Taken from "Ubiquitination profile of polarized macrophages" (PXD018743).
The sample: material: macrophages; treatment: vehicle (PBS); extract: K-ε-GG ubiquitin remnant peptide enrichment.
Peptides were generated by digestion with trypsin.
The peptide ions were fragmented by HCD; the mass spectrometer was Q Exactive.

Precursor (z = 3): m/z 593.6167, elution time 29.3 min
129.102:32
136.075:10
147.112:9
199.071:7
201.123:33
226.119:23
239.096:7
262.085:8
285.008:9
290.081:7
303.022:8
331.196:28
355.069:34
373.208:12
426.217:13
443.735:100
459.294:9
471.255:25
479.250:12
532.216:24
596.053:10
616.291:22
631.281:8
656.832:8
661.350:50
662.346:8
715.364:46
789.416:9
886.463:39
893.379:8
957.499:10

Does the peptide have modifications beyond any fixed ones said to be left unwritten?
Yes, the peptide carries carbamidomethylation on C1 and a diglycine remnant of ubiquitin on K3.

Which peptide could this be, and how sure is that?
C(cam)EK(gg)VFDPQSDKPSK
Reliability: 99%

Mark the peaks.
129.102 y1-H2O+ | 147.112 y1+ | 226.119 internal PQ | 262.085 a2+ | 290.081 b2+ | 331.196 y3+ | 443.735 y8++ | 459.294 y4+ | 471.255 internal EK(gg)V | 532.216 b3+ | 631.281 b4+ | 661.350 y6+ | 789.416 y7+ | 886.463 y8+ | 893.379 b6+

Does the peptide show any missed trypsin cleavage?
No.

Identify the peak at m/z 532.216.
The peak at m/z 532.216 is the ion b3+, which here means the first 3 residues (CEK), charge 1+.